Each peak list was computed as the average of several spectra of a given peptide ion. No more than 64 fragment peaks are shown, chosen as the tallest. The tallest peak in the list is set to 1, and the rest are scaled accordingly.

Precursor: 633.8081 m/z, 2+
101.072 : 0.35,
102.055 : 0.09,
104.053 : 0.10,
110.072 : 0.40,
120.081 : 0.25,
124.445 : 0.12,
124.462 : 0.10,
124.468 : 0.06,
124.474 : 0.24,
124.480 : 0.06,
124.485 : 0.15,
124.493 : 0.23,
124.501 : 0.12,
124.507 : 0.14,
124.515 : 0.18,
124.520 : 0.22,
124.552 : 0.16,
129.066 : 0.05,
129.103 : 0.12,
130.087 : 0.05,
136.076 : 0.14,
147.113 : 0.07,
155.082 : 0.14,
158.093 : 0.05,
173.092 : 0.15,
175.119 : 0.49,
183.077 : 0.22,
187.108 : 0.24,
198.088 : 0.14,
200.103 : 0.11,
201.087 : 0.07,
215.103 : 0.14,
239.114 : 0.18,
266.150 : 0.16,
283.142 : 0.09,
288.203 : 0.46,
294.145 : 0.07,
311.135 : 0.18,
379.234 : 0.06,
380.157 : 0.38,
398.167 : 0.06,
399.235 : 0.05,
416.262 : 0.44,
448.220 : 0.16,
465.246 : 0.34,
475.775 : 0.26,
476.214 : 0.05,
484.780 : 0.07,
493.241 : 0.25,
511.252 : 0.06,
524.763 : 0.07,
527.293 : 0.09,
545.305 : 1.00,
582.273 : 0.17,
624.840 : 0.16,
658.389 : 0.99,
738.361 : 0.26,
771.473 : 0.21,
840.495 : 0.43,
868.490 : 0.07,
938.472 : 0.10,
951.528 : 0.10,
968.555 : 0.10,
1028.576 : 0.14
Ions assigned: 175.119 = y1; 288.203 = y2; 416.262 = y3; 545.305 = y4; 658.389 = y5; 771.473 = y6; 938.472 = y7; 201.087 = b2; 158.093 = y1-NH3; 399.235 = y3-NH3; 527.293 = y4-H2O; 840.495 = y7-H3PO4; 968.555 = y8-H3PO4; 484.780 = y8-H3PO4 2+; 524.763 = y8-H2O 2+; 183.077 = b2-H2O; 311.135 = b3-H2O; 398.167 = b4-H3PO4; 511.252 = b5-H3PO4; 102.055 = a1; 173.092 = a2; 200.103 = int AQ; 101.072 = immonium Q
Hits: {"EAQS(+79.97)LLEQIR": "99%"}
Modifications: phosphorylation on S4 | Intensity explained: 47% | Backbone bonds with an ion: 8 of 9 | Protein match: Alkyl hydroperoxide reductase subunit F (ahpF, P35340) | Location: 104-113 | Species: Escherichia coli | Order not shown by the fragments: E1-A2

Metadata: The specimen is from Escherichia coli. Peptides were fragmented with HCD.